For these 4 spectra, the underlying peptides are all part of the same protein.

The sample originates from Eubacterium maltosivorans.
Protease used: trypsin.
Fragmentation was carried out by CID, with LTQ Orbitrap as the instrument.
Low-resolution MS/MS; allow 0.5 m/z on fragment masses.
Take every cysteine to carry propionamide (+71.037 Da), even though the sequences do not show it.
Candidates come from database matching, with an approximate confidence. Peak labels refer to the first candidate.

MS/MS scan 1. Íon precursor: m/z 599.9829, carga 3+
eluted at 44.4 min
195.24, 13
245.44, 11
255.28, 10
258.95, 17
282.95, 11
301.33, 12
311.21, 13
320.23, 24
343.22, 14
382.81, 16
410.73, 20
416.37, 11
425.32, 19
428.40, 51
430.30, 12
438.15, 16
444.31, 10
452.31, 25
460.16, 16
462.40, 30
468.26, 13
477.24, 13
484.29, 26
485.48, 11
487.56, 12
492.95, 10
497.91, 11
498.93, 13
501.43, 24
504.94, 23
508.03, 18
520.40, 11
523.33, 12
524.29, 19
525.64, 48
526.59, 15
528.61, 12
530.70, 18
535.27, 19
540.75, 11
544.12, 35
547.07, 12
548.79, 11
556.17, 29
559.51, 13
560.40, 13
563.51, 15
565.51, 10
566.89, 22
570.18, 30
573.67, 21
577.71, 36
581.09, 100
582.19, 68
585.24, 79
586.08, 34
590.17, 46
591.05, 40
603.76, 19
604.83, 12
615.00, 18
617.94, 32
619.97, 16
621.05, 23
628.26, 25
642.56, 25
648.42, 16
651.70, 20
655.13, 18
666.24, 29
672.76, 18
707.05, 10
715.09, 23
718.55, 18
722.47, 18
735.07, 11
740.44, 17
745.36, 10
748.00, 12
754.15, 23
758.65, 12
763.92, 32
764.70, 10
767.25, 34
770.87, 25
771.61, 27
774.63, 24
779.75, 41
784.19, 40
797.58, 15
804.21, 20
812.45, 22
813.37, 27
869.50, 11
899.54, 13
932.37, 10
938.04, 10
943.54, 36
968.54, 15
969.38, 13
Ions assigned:
m/z 343.22: y3+
m/z 570.18: y5+
m/z 428.40: y7++
m/z 492.95: y8++
m/z 642.56: y10++
m/z 707.05: y11++
m/z 770.87: y12++
m/z 628.26: b5+
m/z 943.54: b7+
m/z 615.00: b9++
m/z 763.92: b12++
m/z 812.45: b13++
Assignment: TRQEIWERENIAPR (almost certain, 99%)

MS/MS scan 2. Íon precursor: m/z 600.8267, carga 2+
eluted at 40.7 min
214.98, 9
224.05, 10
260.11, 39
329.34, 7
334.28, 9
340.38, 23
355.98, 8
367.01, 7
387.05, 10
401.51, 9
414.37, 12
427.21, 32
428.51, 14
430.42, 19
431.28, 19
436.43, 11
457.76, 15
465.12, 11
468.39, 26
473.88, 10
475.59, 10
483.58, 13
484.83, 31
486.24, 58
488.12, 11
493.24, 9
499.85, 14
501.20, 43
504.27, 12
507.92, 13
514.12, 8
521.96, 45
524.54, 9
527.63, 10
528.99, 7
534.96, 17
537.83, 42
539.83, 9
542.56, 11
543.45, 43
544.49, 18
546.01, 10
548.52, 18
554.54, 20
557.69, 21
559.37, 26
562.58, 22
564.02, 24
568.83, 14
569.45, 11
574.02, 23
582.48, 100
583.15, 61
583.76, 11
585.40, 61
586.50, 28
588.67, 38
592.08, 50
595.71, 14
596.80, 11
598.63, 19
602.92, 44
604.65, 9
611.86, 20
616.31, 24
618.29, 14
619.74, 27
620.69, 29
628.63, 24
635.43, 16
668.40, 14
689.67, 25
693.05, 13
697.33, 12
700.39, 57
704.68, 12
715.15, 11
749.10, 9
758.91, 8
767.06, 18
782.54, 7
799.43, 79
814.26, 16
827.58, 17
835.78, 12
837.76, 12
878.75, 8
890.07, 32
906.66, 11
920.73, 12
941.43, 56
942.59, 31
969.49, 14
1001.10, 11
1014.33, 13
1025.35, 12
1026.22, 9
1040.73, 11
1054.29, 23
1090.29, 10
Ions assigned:
m/z 260.11: y2+
m/z 486.24: y4+
m/z 585.40: y5+
m/z 700.39: y6+
m/z 799.43: y7+
m/z 507.92: y9++
m/z 543.45: y10++
m/z 501.20: b5+
m/z 616.31: b6+
m/z 941.43: b9+
m/z 782.54: y7-NH3+
m/z 697.33: b7-H2O+
m/z 592.08: precursor-H2O++
m/z 586.50: y5+ 13C
m/z 942.59: b9+ 13C
Assignment: DASKVDVPELK (almost certain, 99%)

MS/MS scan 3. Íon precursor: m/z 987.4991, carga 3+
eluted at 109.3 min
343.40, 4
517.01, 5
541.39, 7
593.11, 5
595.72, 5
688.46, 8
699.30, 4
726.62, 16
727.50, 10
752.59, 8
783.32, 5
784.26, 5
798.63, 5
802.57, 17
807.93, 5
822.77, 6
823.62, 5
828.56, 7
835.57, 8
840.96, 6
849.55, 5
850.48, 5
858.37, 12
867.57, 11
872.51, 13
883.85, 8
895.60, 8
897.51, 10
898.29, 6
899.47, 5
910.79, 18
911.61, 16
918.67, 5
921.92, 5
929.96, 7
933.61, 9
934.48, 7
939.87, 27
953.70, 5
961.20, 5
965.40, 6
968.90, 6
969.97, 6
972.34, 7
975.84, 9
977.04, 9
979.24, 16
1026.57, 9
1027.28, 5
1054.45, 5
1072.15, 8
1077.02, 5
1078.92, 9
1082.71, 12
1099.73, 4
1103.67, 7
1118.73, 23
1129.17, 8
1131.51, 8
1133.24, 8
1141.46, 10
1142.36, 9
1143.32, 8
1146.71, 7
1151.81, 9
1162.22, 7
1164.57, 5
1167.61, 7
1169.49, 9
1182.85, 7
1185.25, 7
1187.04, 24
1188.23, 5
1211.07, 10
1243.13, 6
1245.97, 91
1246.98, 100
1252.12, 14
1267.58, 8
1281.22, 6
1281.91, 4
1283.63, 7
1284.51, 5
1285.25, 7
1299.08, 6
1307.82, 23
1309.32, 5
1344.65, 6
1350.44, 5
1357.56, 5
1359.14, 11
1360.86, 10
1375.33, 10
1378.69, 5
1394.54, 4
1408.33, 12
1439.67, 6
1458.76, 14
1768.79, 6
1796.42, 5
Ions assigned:
m/z 1245.97: y11+
m/z 802.57: y14++
m/z 1211.07: y21++
m/z 541.39: b5+
m/z 897.51: b8+
m/z 1026.57: b9+
m/z 1141.46: b10+
m/z 1458.76: b13+
m/z 858.37: b15++
m/z 1082.71: b19++
m/z 1187.04: b21++
m/z 1307.82: b23++
m/z 872.51: b23+++
m/z 726.62: y6+ or y19+++
m/z 910.79: y16++ or y8+
m/z 1142.36: b10+ 13C
Assignment: RIAAEWGLEDTDTKETYALAHELAEK (highly likely, 90%)

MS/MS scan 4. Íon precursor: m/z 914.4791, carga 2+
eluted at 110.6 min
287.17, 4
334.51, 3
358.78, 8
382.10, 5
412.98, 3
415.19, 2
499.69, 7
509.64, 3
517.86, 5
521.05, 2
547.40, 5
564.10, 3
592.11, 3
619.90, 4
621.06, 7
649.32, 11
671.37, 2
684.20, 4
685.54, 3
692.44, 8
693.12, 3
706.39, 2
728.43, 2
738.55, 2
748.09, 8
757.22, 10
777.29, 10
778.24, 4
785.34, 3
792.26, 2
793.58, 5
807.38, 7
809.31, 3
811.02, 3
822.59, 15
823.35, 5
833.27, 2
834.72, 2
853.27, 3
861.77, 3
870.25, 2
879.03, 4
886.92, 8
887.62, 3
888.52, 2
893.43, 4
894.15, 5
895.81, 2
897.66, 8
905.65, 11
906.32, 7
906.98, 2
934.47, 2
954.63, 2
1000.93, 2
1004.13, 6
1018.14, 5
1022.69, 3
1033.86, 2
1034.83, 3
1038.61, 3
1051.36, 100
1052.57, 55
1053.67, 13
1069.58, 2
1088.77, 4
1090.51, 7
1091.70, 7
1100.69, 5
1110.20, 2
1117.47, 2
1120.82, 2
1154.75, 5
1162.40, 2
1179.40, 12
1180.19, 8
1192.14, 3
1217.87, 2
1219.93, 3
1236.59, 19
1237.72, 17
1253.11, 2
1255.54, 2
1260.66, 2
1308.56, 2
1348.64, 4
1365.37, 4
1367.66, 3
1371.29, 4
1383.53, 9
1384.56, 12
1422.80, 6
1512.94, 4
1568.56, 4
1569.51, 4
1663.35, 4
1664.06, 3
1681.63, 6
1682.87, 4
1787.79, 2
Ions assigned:
m/z 807.38: y7+
m/z 1051.36: y9+
m/z 1236.59: y11+
m/z 1383.53: y12+
m/z 757.22: y13++
m/z 822.59: y14++
m/z 592.11: b5+
m/z 777.29: b7+
m/z 1568.56: b14+
m/z 1681.63: b15+
m/z 564.10: a5+
m/z 649.32: y5+ or b6+
m/z 1179.40: b11+ or y10+
m/z 905.65: precursor-H2O++
m/z 778.24: b7+ 13C
m/z 1237.72: y11+ 13C
m/z 1569.51: b14+ 13C
Assignment: ALMEFGKPFGTQNFLK (almost certain, 99%)

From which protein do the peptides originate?
Carbon monoxide dehydrogenase (cooS, A0A4P9CC47).

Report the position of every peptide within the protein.
RIAAEWGLEDTDTKETYALAHELAEK (123-148), ALMEFGKPFGTQNFLK (149-164), TRQEIWERENIAPR (169-182), DASKVDVPELK (391-401).

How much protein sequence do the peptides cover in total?
The covered part amounts to 67 of 631 residues (11%).